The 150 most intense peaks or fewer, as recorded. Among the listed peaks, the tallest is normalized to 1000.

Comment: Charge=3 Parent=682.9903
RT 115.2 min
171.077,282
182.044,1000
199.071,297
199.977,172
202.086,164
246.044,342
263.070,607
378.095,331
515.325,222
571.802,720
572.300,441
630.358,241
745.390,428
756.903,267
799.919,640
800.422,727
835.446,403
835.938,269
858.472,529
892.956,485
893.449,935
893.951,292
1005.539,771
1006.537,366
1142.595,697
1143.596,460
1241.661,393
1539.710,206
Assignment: DM(+15.99)DASNGVVHFIDDVIQR
How sure: high, 99%
Next best: none in contention
Chemical formula: C86H135N25O31S
Calculated mass: 2045.9477 Da
Backbone bonds with an ion: 10 of 17
Source protein: FAS1 domain-containing protein (RvY_06556-1, A0A1D1V8K7)
Species: Ramazzottius varieornatus
Order not fixed by the main ion series: D1-M2, S5-V8, V15-R18
Identified fragments: 515.325 is y4, 630.358 is y5, 745.390 is y6, 858.472 is y7, 1005.539 is y8, 1142.595 is y9, 571.802 is y9^2, 1241.661 is y10, 799.919 is y14^2, 835.446 is y15^2, 892.956 is y16^2, 263.070 is b2, 378.095 is b3, 199.071 is b2-CH4SO, 572.300 is y9^2 iso1, 800.422 is y14^2 iso1, 1006.537 is y8 iso1, 1143.596 is y9 iso1

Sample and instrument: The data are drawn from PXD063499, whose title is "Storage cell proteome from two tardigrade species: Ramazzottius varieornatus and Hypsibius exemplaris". Species in the dataset: Ramazzottius varieornatus and Hypsibius exemplaris. Sample conditions: material: storage cells; treatment: starved 48 h. Digestion: trypsin. Note that the data were acquired on Orbitrap Exploris 480 with HCD fragmentation.